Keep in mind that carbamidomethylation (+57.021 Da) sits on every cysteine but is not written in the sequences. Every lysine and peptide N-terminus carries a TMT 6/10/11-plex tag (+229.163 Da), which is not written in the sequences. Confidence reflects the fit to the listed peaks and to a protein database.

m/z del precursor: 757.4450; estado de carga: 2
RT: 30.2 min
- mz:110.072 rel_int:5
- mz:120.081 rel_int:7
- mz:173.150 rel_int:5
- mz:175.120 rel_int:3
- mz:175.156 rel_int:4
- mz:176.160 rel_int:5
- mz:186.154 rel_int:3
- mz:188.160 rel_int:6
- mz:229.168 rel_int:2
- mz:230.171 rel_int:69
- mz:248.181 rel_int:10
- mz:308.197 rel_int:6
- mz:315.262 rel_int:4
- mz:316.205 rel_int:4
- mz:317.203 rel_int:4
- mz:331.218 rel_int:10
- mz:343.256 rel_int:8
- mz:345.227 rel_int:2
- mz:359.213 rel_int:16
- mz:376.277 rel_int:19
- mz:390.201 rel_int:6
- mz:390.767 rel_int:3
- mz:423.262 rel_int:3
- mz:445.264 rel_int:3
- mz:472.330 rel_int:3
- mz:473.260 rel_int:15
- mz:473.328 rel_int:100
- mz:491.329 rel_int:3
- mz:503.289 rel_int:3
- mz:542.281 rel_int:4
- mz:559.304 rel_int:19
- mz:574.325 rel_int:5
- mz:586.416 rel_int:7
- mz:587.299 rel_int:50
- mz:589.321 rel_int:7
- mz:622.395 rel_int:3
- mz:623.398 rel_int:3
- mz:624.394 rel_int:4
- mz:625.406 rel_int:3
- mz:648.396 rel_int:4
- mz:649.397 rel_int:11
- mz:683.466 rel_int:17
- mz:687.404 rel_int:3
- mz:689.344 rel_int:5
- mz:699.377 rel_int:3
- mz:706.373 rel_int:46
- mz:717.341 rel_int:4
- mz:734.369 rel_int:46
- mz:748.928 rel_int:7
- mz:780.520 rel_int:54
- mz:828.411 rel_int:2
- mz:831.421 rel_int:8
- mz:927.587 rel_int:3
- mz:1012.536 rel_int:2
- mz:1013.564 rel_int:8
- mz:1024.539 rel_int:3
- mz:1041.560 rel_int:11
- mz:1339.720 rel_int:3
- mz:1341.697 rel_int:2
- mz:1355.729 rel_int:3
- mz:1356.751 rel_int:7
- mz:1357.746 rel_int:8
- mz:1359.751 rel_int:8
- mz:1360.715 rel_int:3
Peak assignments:
  376.277 y1 +K
  473.328 y2 +P
  586.416 y3 +L
  683.466 y4 +P
  780.520 y5 +P
  390.767 y5^2
  927.587 y6 +F
  359.213 b1 +E
  473.260 b2 +N
  587.299 b3 +N
  734.369 b4 +F
  831.421 b5 +P
  1041.560 b7 +PL
  717.341 b4-17
  1024.539 b7-17
  331.218 a1
  445.264 a2
  559.304 a3
  706.373 a4
  1013.564 a7
  748.928 p-17^2
  308.197 internal PPL
  120.081 F immonium
  230.171 intact tag
Sequence: ENNFPPLPK
Estimated confidence: confident
Other possibilities: none found
Modifications: only the fixed ones
Formula: C65[13C]8H114N14[15N]2O18
Mass error: +3.2 ppm
Explained intensity: 75%
Bond coverage: 8 of 8
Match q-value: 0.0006
Organism: Homo sapiens
Neutral mass: 1512.875 Da
Residues the ladder does not order: none

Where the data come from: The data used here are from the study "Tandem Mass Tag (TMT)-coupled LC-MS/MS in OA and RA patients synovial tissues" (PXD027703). Sample species: Homo sapiens. Sample conditions: run type: fraction series; material: synovial tissue; mixed groups: rheumatoid arthritis pools and osteoarthritis pools; extract: high pH reversed-phase peptide fraction. Protease: trypsin. Precursors were fragmented using HCD; instrument: Q Exactive.